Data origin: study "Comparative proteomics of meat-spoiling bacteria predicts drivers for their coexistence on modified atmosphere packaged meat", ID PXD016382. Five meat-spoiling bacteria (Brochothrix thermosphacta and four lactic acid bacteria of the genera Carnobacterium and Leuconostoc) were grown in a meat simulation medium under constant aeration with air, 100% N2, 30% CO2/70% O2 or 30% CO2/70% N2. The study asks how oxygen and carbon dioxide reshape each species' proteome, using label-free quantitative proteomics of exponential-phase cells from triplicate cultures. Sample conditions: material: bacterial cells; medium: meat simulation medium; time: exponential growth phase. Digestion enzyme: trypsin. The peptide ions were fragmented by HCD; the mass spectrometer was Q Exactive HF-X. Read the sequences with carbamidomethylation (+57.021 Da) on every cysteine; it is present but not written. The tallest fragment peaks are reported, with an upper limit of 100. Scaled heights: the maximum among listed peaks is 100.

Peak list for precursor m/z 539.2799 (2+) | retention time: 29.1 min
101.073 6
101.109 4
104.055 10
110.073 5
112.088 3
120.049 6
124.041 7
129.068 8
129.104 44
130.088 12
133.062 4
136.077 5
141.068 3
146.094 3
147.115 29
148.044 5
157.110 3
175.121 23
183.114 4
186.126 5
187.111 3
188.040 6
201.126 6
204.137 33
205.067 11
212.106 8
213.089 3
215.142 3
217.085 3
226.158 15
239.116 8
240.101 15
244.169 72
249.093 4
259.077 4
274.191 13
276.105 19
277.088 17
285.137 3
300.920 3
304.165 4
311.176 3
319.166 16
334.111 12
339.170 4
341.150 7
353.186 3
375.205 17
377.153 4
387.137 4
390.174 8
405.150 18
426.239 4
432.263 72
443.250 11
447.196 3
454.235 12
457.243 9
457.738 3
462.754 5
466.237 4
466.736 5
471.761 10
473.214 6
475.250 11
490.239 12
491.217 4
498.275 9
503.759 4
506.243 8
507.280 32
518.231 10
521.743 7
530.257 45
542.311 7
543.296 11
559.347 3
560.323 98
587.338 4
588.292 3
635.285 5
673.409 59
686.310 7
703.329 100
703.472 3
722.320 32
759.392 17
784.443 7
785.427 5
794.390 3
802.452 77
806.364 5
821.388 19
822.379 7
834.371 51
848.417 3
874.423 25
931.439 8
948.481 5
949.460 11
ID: AGM(+15.99)ELQGTVR (near certain, 99%)
Mods: oxidation on M3
Monoisotopic mass: 1076.5284 Da
Mass error: +15.6 ppm
Bonds covered: 8 of 9
Taxon: Carnobacterium maltaromaticum
Precursor neutral mass: 1076.545 Da
Fragment ions:
a2 101.073
imm M 104.055
imm R-NH3 112.088
b2 129.068
y1-H2O 157.110
y1 175.121
b3-CH4SO 212.106
y2 274.191
b3 276.105
internal GM(+15.99)E 334.111
b4-CH4SO 341.150
a4 377.153
b4-H2O 387.137
internal M(+15.99)EL 390.174
b4 405.150
y4 432.263
y8-CH4SO(2+) 443.250
internal GM(+15.99)EL 447.196
b5-CH4SO 454.235
y8-NH3(2+) 466.736
y9-CH4SO(2+) 471.761
y8(2+) 475.250
a5 490.239
y9(2+) 503.759
precursor-CH4SO(2+) 507.280
b5 518.231
y5-H2O 542.311
y5-NH3 543.296
y5 560.323
y6 673.409
y7-H2O 784.443
y7-NH3 785.427
y7 802.452